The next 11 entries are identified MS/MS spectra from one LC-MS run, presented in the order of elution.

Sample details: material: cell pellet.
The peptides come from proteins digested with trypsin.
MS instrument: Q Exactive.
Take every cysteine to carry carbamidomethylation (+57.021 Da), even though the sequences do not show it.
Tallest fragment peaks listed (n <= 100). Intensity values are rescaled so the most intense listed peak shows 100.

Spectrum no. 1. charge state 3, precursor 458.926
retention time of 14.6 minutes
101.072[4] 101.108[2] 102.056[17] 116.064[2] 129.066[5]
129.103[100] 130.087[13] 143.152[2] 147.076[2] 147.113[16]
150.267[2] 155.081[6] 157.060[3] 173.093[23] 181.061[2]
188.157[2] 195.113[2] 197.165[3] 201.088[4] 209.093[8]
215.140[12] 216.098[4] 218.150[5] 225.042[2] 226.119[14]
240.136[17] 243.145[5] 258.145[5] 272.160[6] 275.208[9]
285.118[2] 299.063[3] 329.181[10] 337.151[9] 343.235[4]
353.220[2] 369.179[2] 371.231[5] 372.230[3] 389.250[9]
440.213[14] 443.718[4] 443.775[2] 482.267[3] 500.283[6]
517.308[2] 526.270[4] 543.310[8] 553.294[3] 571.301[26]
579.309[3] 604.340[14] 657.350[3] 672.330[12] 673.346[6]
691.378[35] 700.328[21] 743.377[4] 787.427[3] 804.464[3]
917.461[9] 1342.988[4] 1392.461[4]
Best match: AEKEIISSQNKK
Probability: 0.99
Modified residues: none; Explained intensity: 62%; Residues the ladder does not order: A1-E2, E4-I5
Labelled peaks:
101.072: Q immonium
101.108: K immonium
102.056: E immonium
129.103: y1-H2O
130.087: y1-NH3
147.113: y1
173.093: a2
201.088: b2
275.208: y2
329.181: b3
353.220: internal-KEI-H2O
371.231: internal-KEI
372.230: y3-NH3
389.250: y3
440.213: b4-H2O
500.283: y4-NH3
517.308: y4
543.310: a5
553.294: b5-H2O
571.301: b5
604.340: y5
691.378: y6
787.427: y7-NH3
804.464: y7

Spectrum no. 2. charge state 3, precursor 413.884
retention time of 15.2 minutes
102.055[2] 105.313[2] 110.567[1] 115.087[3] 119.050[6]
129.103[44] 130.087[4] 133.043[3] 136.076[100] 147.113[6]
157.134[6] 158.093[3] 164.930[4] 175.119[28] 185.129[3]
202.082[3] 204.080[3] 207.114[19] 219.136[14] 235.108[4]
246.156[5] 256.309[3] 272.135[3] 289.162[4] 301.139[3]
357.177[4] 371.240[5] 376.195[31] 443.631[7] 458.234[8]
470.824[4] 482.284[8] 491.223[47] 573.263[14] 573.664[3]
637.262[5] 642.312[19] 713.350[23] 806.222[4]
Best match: KKIDTYDSNR
Probability: 0.99
Modified residues: none; Explained intensity: 59%; Residues the ladder does not order: I3-Y6
Labelled peaks:
129.103: b2^2+
136.076: Y immonium
158.093: y1-NH3
175.119: y1
202.082: internal-SN
272.135: y2-NH3
289.162: y2
376.195: y3
491.223: y4
637.262: y5-NH3

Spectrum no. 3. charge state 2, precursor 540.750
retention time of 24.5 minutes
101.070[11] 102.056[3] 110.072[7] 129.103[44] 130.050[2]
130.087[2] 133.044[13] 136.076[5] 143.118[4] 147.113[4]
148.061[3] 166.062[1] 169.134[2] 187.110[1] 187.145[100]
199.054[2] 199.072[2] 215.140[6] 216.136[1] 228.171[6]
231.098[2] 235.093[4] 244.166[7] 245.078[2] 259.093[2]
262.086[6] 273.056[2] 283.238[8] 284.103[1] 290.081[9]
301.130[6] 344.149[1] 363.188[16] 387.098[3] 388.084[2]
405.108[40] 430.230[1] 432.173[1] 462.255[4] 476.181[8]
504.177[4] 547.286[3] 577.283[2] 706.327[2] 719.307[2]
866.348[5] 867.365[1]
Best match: TICEDVKSE
Probability: 0.99
Modified residues: only the fixed ones; Explained intensity: 56%; Residues the ladder does not order: T1-I2
Labelled peaks:
102.056: E immonium
130.050: y1-H2O
133.044: C(cam) immonium
148.061: y1
187.145: a2
215.140: b2
235.093: y2
344.149: internal-EDV
363.188: y3
387.098: internal-CED-H2O
405.108: internal-CED
430.230: internal-DVKS
462.255: y4
504.177: internal-CEDV
577.283: y5
706.327: y6

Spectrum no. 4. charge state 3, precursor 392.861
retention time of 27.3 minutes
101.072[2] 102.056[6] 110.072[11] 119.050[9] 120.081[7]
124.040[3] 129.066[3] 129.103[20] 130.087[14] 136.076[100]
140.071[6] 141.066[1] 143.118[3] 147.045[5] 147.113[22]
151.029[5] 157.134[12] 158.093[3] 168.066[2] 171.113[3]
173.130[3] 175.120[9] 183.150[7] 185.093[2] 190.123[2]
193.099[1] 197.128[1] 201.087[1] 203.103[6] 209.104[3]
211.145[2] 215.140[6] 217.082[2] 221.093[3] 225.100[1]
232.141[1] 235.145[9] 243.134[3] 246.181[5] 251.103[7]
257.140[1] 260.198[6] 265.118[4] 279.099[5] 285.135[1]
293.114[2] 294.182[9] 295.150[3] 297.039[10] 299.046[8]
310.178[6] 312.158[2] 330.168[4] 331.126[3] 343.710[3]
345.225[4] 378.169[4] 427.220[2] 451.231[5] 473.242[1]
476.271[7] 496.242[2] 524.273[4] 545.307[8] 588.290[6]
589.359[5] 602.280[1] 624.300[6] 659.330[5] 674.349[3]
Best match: TESSIAHFER
Probability: 0.90
Modified residues: none; Explained intensity: 14%; Residues the ladder does not order: T1-I5, F8-E9
Labelled peaks:
102.056: E immonium
110.072: H immonium
120.081: F immonium
158.093: y1-NH3
175.120: y1
203.103: a2
330.168: y5^2+
451.231: y3
588.290: y4
659.330: y5

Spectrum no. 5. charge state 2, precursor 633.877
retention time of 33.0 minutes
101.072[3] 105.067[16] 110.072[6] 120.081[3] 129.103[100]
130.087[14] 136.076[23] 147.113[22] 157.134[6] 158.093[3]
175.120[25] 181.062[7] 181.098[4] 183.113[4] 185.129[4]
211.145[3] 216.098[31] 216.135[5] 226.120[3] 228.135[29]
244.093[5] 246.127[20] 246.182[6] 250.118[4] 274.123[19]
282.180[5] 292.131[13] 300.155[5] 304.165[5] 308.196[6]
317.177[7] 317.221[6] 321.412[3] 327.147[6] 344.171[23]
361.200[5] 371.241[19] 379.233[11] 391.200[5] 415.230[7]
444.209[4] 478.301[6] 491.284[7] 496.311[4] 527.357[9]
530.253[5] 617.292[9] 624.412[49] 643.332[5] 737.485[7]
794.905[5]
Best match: TGKQDLPPLAVK
Probability: 0.99
Modified residues: none; Explained intensity: 43%; Residues the ladder does not order: T1-Q4, P8-L9
Labelled peaks:
101.072: Q immonium
129.103: y1-H2O
130.087: y1-NH3
147.113: y1
246.182: y2
282.180: internal-PLA
308.196: internal-LPP
317.221: y3
379.233: internal-PPLA
415.230: b4
478.301: internal-PPLAV
527.357: y5
530.253: b5
624.412: y6
643.332: b6
737.485: y7

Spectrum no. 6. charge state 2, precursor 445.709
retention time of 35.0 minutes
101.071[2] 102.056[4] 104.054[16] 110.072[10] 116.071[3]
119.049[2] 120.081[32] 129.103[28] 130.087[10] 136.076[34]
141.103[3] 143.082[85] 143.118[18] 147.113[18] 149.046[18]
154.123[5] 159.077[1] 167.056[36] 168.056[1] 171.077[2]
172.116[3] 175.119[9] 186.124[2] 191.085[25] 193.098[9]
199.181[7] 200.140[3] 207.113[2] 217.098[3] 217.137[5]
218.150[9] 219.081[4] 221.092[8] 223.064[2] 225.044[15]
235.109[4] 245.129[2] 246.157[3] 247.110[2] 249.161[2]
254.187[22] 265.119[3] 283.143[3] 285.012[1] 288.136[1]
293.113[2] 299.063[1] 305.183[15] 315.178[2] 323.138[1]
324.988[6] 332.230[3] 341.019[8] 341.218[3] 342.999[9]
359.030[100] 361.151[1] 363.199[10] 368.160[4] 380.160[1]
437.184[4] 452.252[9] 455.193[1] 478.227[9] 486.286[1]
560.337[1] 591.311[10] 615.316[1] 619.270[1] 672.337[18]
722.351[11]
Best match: SMGYFSAK
Probability: 0.99
Modified residues: none; Explained intensity: 32%; Residues the ladder does not order: S1-M2
Labelled peaks:
104.054: M immonium
120.081: F immonium
129.103: y1-H2O
130.087: y1-NH3
136.076: Y immonium
147.113: y1
191.085: a2
200.140: y2-H2O
218.150: y2
219.081: b2
305.183: y3
368.160: internal-GYF
452.252: y4
455.193: internal-GYFS
615.316: y5
672.337: y6

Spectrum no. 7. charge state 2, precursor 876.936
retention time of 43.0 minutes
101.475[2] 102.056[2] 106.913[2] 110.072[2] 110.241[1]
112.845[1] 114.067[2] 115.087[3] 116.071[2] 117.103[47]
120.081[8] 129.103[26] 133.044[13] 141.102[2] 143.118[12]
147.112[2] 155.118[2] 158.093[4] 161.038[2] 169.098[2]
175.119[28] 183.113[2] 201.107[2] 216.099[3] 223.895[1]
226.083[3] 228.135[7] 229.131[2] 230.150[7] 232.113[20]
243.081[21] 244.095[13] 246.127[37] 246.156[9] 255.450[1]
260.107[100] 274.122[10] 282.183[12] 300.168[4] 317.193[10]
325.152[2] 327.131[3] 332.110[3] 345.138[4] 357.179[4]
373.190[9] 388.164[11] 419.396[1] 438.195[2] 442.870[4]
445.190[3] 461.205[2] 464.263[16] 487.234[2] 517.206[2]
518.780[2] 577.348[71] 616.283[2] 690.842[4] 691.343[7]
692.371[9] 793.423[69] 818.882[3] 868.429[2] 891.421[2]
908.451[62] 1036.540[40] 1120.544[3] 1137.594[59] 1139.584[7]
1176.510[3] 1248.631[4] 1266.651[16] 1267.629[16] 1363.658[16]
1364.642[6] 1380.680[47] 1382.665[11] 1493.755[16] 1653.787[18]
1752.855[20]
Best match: VCINETKDTDIFAAR
Probability: 0.99
Modified residues: only the fixed ones; Explained intensity: 78%; Residues the ladder does not order: none
Labelled peaks:
102.056: E immonium
120.081: F immonium
133.044: C(cam) immonium
158.093: y1-NH3
175.119: y1
216.099: internal-NE-CO
226.083: internal-NE-H2O
228.135: internal-IN
229.131: y2-NH3
230.150: internal-TK
232.113: a2
244.095: internal-NE
246.127: internal-CI-CO
246.156: y2
260.107: b2
274.122: internal-CI
300.168: y3-NH3
317.193: y3
332.110: internal-DTD
357.179: internal-INE
373.190: b3
388.164: internal-CIN
445.190: internal-DTDI
464.263: y4
487.234: b4
517.206: internal-CINE
518.780: y9^2+
577.348: y5
616.283: b5
690.842: y12^2+
692.371: y6
793.423: y7
818.882: y14-NH3^2+
868.429: parent-NH3^2+
891.421: y8-NH3
908.451: y8
1036.540: y9
1137.594: y10
1176.510: b10
1248.631: y11-H2O
1266.651: y11
1363.658: y12-NH3
1380.680: y12
1493.755: y13
1653.787: y14
1752.855: parent

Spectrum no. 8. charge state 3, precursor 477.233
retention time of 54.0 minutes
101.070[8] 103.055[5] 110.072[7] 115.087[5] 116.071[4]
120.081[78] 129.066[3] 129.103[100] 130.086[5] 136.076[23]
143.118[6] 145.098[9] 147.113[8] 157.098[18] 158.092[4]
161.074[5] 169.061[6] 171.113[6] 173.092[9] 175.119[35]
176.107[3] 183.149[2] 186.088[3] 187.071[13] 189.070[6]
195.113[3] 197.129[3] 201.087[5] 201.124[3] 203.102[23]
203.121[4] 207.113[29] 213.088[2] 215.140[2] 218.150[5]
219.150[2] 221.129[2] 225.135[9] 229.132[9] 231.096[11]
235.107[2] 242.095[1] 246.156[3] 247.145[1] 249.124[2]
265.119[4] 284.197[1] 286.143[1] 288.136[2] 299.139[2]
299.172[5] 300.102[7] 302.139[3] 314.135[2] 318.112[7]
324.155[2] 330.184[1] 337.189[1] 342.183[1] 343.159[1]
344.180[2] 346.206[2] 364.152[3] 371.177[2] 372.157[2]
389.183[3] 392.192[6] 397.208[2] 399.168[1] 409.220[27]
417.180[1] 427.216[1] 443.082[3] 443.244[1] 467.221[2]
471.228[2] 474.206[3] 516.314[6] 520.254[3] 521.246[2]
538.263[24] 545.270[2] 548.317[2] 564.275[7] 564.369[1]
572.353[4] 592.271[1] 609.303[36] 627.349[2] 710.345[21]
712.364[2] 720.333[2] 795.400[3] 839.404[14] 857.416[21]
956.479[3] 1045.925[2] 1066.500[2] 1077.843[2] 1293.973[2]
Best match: GVEGMVFTAEYAR
Probability: 0.99
Modified residues: none; Explained intensity: 72%; Residues the ladder does not order: G1-V2
Labelled peaks:
120.081: F immonium
129.103: a2
136.076: Y immonium
145.098: internal-TA-CO
157.098: b2
158.092: y1-NH3
161.074: internal-GM-CO
169.061: internal-EG-H2O
173.092: internal-TA
175.119: y1
187.071: internal-EG
189.070: internal-GM
201.087: internal-AE
207.113: internal-YA-CO
219.150: internal-VF-CO
221.129: internal-FT-CO
229.132: y2-NH3
235.107: internal-YA
246.156: y2
247.145: internal-VF
249.124: internal-FT
286.143: b3
288.136: internal-GMV
300.102: internal-EGM-H2O
318.112: internal-EGM
343.159: b4
364.152: internal-AEY
392.192: y3-NH3
409.220: y3
417.180: internal-VEGM
471.228: parent-H2O^3+
474.206: b5
520.254: y4-H2O
538.263: y4
592.271: y5-NH3
609.303: y5
710.345: y6
720.333: b7
839.404: y7-H2O
857.416: y7
956.479: y8

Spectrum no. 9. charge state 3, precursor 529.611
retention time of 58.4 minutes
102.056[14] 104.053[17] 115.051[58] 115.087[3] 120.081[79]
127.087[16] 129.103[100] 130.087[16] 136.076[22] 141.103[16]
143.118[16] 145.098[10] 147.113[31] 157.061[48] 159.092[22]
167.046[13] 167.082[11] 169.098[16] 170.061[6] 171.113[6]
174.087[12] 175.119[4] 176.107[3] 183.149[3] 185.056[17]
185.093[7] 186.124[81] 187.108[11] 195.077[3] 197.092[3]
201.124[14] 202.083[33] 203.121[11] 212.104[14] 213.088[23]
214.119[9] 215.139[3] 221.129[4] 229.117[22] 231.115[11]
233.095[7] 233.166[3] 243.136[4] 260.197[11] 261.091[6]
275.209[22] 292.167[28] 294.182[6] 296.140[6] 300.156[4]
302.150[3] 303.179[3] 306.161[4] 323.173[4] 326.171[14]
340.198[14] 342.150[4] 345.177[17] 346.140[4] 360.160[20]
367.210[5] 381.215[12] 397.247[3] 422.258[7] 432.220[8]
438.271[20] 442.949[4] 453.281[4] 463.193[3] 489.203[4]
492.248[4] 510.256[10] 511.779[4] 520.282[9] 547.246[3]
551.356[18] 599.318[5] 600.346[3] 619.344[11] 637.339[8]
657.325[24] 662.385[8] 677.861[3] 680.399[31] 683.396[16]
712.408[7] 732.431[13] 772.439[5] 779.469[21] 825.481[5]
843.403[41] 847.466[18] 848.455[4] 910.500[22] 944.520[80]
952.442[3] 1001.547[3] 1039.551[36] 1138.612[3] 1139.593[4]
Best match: DVLRDLLNTDEGAR
Probability: 0.90
Modified residues: none; Explained intensity: 5%; Residues the ladder does not order: D1-D5, N8-T9, G12-A13
Labelled peaks:
102.056: E immonium
175.119: y1
187.108: a2
197.092: b2-H2O
300.156: b5^2+
303.179: y3
432.220: y4
511.779: b9-H2O^2+
547.246: y5
599.318: b5
677.861: y12-H2O^2+
712.408: b6
825.481: b7
Further peaks fit a co-eluting peptide: SNPNKLFTAVEMVELYKK, charge 4, m/z 528.54; its peaks: y1 147.113, b2 202.083, y2 275.209, y3 438.271, y4 551.356, y5 680.399, y6 779.469, y8 1039.551, y9 1138.612

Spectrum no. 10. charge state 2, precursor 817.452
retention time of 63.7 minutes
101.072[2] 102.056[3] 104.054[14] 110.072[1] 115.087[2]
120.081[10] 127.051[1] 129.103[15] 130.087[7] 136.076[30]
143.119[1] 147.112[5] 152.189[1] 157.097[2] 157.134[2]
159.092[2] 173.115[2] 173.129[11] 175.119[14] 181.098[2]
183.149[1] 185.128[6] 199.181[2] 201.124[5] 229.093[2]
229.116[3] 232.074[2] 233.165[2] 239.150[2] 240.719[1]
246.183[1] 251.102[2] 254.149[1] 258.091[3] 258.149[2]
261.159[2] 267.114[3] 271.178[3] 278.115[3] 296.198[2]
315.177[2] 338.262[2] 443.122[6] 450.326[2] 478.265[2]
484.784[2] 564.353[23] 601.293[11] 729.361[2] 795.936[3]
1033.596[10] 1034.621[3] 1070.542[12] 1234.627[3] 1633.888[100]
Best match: TVREDGALIDYLLR
Probability: 0.90
Modified residues: none; Explained intensity: 64%; Residues the ladder does not order: T1-V2, R3-D5, G6-A7, Y11-L13
Labelled peaks:
102.056: E immonium
136.076: Y immonium
173.129: a2
175.119: y1
201.124: b2
271.178: y2-NH3
478.265: b9^2+
564.353: y4
601.293: b5
729.361: b7
1033.596: y9
1070.542: b10
1633.888: parent

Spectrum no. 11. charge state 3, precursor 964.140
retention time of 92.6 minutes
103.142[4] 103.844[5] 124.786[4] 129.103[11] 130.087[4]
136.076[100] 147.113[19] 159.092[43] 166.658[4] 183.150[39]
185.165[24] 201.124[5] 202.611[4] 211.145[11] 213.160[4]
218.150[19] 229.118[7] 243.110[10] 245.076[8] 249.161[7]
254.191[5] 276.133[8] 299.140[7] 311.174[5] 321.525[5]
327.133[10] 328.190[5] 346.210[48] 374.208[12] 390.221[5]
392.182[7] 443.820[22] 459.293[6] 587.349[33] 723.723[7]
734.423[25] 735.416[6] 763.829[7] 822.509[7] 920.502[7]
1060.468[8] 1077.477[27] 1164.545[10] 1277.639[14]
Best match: VIDENTYNQPIYYLDEWFGAIGAAK
Probability: 0.90
Modified residues: none; Explained intensity: 83%; Residues the ladder does not order: V1-I2, E4-Q9, P10-Y13, L14-E16, G19-A20, G22-A23
Labelled peaks:
129.103: y1-H2O
130.087: y1-NH3
136.076: Y immonium
147.113: y1
159.092: W immonium
183.150: internal-PI-CO
185.165: a2
201.124: y2-NH3
211.145: internal-PI
213.160: b2
218.150: y2
229.118: internal-ID
243.110: internal-NQ
245.076: internal-DE
276.133: internal-FGA
299.140: internal-YY-CO
327.133: internal-YY
328.190: b3
346.210: y4
374.208: internal-PIY
392.182: internal-YLD
459.293: y5
587.349: y7
734.423: y8
920.502: y9
1060.468: b9-NH3
1077.477: b9
1277.639: y12